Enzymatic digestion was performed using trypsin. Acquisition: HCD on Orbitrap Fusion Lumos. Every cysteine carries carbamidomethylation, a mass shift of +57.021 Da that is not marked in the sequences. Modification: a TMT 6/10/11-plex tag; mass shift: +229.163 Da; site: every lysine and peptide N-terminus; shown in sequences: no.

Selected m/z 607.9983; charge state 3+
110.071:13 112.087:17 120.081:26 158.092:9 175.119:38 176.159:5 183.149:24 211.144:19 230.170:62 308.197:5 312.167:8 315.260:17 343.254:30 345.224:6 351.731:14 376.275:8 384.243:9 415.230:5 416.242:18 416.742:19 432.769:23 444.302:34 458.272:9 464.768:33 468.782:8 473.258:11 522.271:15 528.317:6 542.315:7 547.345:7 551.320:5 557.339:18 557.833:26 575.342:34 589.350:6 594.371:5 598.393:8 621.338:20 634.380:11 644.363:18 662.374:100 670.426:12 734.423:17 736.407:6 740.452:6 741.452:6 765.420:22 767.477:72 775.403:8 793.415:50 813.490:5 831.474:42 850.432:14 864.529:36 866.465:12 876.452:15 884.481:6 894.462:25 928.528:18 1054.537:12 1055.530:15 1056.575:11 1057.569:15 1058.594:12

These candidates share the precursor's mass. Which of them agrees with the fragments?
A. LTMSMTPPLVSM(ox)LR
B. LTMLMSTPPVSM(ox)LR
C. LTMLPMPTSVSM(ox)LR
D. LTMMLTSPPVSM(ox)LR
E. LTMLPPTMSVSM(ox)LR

LTMSMTPPLVSM(ox)LR, option A. Match counts for b and y ions: 14 for A, 6 for B, 6 for C, 6 for D and 6 for E.

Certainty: 0.99
Matched peaks:
- R-NH3 immonium, 112.087
- y1-NH3, 158.092
- y1, 175.119
- internal-PL-CO, 183.149
- internal-PL, 211.144
- whole tag, 230.170
- internal-PPL, 308.197
- a1, 315.260
- b1, 343.254
- y7-CH4SO++, 384.243
- y7++, 416.242
- y7++ M+1, 416.742
- y8-CH4SO++, 432.769
- b2, 444.302
- y4-CH4SO, 458.272
- y8++, 464.768
- y4, 522.271
- a3, 547.345
- y5-CH4SO, 557.339
- b3, 575.342
- y5, 621.338
- a4, 634.380
- b4-H2O, 644.363
- b4, 662.374
- y6-CH4SO, 670.426
- y6, 734.423
- a5, 765.420
- y7-CH4SO, 767.477
- b5-H2O, 775.403
- b5, 793.415
- y7, 831.474
- y8-CH4SO, 864.529
- a6, 866.465
- b6-H2O, 876.452
- b6, 894.462
- y8, 928.528